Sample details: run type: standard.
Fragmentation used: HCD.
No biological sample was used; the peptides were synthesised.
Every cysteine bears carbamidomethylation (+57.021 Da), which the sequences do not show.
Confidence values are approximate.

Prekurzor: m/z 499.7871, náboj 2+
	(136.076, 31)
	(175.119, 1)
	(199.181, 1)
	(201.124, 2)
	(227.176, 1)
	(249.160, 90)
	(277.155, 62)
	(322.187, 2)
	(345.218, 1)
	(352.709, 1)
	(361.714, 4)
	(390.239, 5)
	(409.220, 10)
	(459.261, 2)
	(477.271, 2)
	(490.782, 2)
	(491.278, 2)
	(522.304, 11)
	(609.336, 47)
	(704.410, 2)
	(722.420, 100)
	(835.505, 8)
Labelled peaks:
imm Y: 136.076
y(1): 175.119
internal LL-28: 199.181
internal LS: 201.124
internal LL: 227.176
a(2): 249.160
b(2): 277.155
y(2): 322.187
y(6)-18^2: 352.709
y(6)^2: 361.714
b(3): 390.239
y(3): 409.220
b(4)-18: 459.261
b(4): 477.271
precursor-18^2: 490.782
precursor-17^2: 491.278
y(4): 522.304
y(5): 609.336
y(6)-18: 704.410
y(6): 722.420
y(7): 835.505
What it could be: {"YLLSLSFR": 0.99}
Modifications: none
Monoisotopic mass: 997.5597 Da
Error: -0.0 ppm
Explained intensity: 100%
Backbone bonds with an ion: 7 of 7
Order not shown by the fragments: none